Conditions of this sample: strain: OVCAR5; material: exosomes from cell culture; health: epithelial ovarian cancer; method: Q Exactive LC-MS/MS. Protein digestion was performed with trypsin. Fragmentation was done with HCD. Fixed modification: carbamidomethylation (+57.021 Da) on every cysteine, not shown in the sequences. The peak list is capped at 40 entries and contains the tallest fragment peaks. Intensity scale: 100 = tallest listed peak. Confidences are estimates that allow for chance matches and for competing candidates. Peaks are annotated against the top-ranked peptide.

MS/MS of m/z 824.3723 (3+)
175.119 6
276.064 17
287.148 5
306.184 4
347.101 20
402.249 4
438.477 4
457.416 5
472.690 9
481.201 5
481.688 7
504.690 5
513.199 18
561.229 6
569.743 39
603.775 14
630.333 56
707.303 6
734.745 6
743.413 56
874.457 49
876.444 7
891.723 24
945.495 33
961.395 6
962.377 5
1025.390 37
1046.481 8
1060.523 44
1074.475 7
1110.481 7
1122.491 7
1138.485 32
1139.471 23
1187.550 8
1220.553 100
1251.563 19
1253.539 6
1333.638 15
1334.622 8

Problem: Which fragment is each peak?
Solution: 175.119 [y1] | 276.064 [internal CD] | 287.148 [b2-NH3] | 347.101 [internal CDA] | 402.249 [y3] | 504.690 [b8-NH3++] | 513.199 [b8++] | 561.229 [b9-NH3++] | 569.743 [b9++] | 630.333 [y5] | 743.413 [y6] | 874.457 [y7] | 945.495 [y8] | 961.395 [b8-CH4SO] | 1025.390 [b8] | 1060.523 [y9] | 1074.475 [b9-CH4SO] | 1110.481 [a9] | 1138.485 [b9] | 1220.553 [y10] | 1251.563 [b10] | 1333.638 [y11]

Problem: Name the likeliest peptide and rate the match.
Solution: FRECNM[Oxidation]GNLICDAMINNNLR
Posterior probability: 99%

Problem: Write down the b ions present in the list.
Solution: b8, b9 and b10.

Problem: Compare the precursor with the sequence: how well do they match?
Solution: The deviation from the calculated m/z of 824.3731 is -0.9 ppm.

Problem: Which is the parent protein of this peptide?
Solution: 5'-nucleotidase (NT5E, P21589), residues 355 to 374.

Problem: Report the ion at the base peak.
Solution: The annotation at m/z 1220.553 is y10, which stands for the last 10 residues (CDAMINNNLR), charge 1+.